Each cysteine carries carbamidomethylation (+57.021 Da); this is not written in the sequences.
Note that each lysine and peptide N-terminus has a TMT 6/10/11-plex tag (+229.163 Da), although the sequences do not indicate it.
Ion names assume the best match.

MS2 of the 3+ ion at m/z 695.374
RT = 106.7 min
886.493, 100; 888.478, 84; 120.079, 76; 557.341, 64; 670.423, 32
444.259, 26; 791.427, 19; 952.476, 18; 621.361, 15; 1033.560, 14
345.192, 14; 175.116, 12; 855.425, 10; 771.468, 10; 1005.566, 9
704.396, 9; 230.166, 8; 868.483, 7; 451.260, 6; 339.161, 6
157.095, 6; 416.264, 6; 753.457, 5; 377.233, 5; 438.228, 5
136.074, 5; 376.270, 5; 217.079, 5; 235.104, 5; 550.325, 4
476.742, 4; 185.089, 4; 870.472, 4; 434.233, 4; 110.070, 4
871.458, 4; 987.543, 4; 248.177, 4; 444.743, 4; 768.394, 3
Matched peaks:
mz,ion
175.116,y1
451.260,y3
550.325,y4
621.361,y5
768.394,y6
855.425,y7
952.476,y8
476.742,y8^2+
345.192,b1
444.259,b2
557.341,b3
670.423,b4
771.468,b5
886.493,b6
1033.560,b7
434.233,y3-NH3
704.396,y6-CH4SO
791.427,y7-CH4SO
888.478,y8-CH4SO
444.743,y8-CH4SO^2+
987.543,y9-CH4SO
753.457,b5-H2O
868.483,b6-H2O
416.264,a2
1005.566,a7
157.095,int(PS-CO)
185.089,int(PS)
217.079,int(TD)
120.079,imm. F
136.074,imm. Y
230.166,tag ion
Sequence: DVLLTDFVPSM[Oxidation]AVYIR - 99%
Elemental formula: C93[13C]4H155N20[15N]O27S | Share of listed intensity explained: 93% | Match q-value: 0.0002 | Source protein: Dehydrogenase/reductase SDR family member 7B (Dhrs7b, Q99J47) | Protein positions: 284-299 | Taxon: Mus musculus | Observed mass: 2083.100 Da

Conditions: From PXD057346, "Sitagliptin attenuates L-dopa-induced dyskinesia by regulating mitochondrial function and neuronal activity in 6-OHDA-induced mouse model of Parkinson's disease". The sample was obtained from Mus musculus. Recorded for this sample: run type: fraction series; material: striatum; mixed conditions: vehicle + L-dopa and sitagliptin + L-dopa; fraction: fraction 09. Peptides were produced with trypsin as the protease. Spectra from Orbitrap Exploris 240, fragmentation method HCD.